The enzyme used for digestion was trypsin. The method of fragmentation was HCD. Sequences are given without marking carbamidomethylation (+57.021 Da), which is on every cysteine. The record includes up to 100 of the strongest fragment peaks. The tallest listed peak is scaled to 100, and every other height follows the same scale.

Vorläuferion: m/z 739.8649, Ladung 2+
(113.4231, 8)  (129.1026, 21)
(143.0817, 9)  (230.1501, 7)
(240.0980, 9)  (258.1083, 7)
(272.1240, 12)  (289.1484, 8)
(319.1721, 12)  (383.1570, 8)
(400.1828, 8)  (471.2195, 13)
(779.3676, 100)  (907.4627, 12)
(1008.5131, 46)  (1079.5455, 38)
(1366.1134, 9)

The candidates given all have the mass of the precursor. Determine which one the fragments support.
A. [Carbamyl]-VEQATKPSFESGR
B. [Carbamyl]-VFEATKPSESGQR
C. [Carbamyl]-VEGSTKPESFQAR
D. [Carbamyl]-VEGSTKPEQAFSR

Candidate A.

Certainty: 0.90
Fragment assignments:
319.1721 y3
779.3676 y7
907.4627 y8
1008.5131 y9
1079.5455 y10
143.0817 b1
272.1240 b2
400.1828 b3
471.2195 b4
383.1570 b3-17
230.1501 int. TK
240.0980 int. EQ-18
258.1083 int. EQ